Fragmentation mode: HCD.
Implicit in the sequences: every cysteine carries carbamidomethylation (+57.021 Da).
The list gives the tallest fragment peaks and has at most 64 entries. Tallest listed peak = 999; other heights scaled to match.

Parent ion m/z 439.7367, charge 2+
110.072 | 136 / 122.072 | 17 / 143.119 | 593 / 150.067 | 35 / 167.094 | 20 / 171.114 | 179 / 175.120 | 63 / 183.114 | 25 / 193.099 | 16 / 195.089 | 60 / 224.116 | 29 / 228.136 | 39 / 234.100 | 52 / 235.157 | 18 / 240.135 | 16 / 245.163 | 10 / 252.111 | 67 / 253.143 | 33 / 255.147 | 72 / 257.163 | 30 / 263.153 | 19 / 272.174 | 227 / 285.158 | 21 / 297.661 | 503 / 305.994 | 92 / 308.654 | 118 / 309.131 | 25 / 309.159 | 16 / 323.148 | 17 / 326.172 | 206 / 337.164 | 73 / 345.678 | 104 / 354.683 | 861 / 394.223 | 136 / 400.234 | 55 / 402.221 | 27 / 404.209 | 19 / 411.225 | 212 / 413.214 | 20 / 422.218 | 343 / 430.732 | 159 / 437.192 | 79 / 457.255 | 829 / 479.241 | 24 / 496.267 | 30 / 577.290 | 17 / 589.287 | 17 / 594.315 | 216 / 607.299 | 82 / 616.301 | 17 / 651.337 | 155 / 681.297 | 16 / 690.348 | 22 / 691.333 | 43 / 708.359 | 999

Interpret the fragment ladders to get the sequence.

The precursor ion (m/z 439.7367, charge 2+) has a neutral mass of 877.459 Da.

y ions in order from the C-terminus, measured from water plus a proton (19.018):
y1 175.120: +156.102 = R
y2 272.174: +97.054 = P
y3 400.234: +128.060 = Q
y4 457.255: +57.021 = G
y5 594.315: +137.060 = H
y6 651.337: +57.022 = G
y7 708.359: +57.022 = G
Remaining mass between the last y ion and MH+: 170.11 = perhaps A + V, or G + L/I (order unknown)

b ions, from the N-terminus, starting at a proton (1.007):
b2 171.114: +170.107 = perhaps A + V, or G + L/I (order unknown)
b3 228.136: +57.022 = G
b4 285.158: +57.022 = G
b5 422.218: +137.060 = H
b6 479.241: +57.023 = G
b7 607.299: +128.058 = Q
MH+ minus water minus the last b ion: 253.16 = perhaps P + R (order unknown)

What the steps support is <170.107>GGHGQPR; they leave the rest open.

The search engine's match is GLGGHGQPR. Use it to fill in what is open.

GL accounts for the 170.107 gap (calc. 170.106).
The peptide's calculated mass is 877.452 Da.

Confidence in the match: very high
What each peak is: 110.072 immonium H, 143.119 a2, 167.094 int. GH-CO, 171.114 b2, 175.120 y1, 195.089 int. GH, 228.136 b3, 252.111 int. GGH, 255.147 y2-NH3, 257.163 a4, 272.174 y2, 285.158 b4, 297.661 y5^2+, 309.131 int. GGHG, 323.148 int. HGQ, 326.172 y6^2+, 354.683 y7^2+, 394.223 a5, 400.234 y3, 404.209 b5-H2O, 411.225 y8^2+, 422.218 b5, 430.732 precursor-H2O^2+, 457.255 y4, 479.241 b6, 577.290 y5-NH3, 589.287 b7-H2O, 594.315 y5, 607.299 b7, 651.337 y6, 691.333 y7-NH3, 708.359 y7